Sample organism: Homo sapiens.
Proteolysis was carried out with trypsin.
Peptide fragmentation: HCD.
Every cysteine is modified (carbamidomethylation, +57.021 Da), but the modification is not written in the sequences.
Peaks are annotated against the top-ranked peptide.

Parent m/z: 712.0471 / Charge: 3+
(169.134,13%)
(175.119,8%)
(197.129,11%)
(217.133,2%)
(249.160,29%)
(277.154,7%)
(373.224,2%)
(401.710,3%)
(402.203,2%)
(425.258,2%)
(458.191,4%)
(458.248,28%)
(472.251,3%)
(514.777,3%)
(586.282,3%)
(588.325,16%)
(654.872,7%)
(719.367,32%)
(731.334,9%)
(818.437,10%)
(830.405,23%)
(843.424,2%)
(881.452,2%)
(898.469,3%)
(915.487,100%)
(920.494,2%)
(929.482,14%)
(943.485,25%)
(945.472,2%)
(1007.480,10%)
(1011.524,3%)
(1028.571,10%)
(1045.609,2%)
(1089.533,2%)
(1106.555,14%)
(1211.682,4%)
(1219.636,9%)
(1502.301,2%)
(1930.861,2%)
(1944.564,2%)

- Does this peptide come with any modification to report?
  No, nothing to report.

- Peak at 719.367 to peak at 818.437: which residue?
  The spacing comes out at 99.070. That corresponds to valine (V), residue mass 99.068.

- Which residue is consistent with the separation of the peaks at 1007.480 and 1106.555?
  The distance between the peaks is 99.075, which fits the residue mass of valine (V), 99.068.

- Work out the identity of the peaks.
  y1+ +R at 175.119 | y3+ +IH at 425.258 | y4+ +Y at 588.325 | y5+ +M at 719.367 | y6+ +V at 818.437 | y7+ +P at 915.487 | y7++ at 458.248 | y8+ +L at 1028.571 | y15++ at 929.482 | b2+ +LY at 277.154 | b8+ at 1007.480 | b9+ +V at 1106.555 | b10+ +L at 1219.636 | y7-NH3+ at 898.469 | y15-H2O++ at 920.494 | b9-NH3+ at 1089.533 | a2+ at 249.160 | internal PV-CO at 169.134 | internal PV at 197.129 | internal PFK at 373.224 | internal NDEV at 458.191 | internal PFKNDE at 731.334

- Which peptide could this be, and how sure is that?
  {"LYPFKNDEVLPVMYIHR": "confident"}

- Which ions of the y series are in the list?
  y1, y3, y4, y5, y6, y7, y8 and y15.

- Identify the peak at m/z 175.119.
  Ion y1+ is the peak at m/z 175.119: the last residue (R), charge 1+.